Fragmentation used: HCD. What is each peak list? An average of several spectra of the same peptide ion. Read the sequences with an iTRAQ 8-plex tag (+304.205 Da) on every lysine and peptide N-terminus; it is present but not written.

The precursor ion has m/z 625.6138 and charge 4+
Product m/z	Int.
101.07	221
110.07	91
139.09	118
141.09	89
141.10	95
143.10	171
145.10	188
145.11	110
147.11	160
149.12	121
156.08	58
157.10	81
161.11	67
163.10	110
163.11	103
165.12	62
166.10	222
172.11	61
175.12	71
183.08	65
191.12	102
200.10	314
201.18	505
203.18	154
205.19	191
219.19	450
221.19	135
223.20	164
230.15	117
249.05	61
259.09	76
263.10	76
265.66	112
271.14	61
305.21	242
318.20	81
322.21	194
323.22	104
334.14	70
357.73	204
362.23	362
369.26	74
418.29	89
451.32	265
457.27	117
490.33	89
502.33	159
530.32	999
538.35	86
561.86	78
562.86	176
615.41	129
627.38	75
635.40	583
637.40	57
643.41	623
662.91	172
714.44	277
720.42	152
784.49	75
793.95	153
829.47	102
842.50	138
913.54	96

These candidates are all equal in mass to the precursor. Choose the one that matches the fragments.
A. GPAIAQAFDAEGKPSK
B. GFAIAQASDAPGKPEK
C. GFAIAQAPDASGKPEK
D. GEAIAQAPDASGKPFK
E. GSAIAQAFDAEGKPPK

Option A. Matched b and y ions stand at 16 for A, 2 for B, 5 for C, 2 for D and 3 for E.

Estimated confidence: 99%
Annotated peaks: 101.07 is Q immonium, 172.11 is int. AQ-CO, 200.10 is int. AQ, 263.10 is int. FD, 271.14 is int. AQA, 305.21 is tag ion, 318.20 is y(3) 2+, 334.14 is int. AFD, 362.23 is b(1), 451.32 is y(1), 490.33 is int. GK, 502.33 is a(3), 530.32 is b(3), 538.35 is y(2), 562.86 is y(5) 2+, 615.41 is a(4), 627.38 is y(6) 2+, 635.40 is y(3), 643.41 is b(4), 662.91 is y(7) 2+, 714.44 is b(5), 720.42 is y(8) 2+, 793.95 is y(9) 2+, 829.47 is y(10) 2+, 842.50 is b(6), 913.54 is b(7)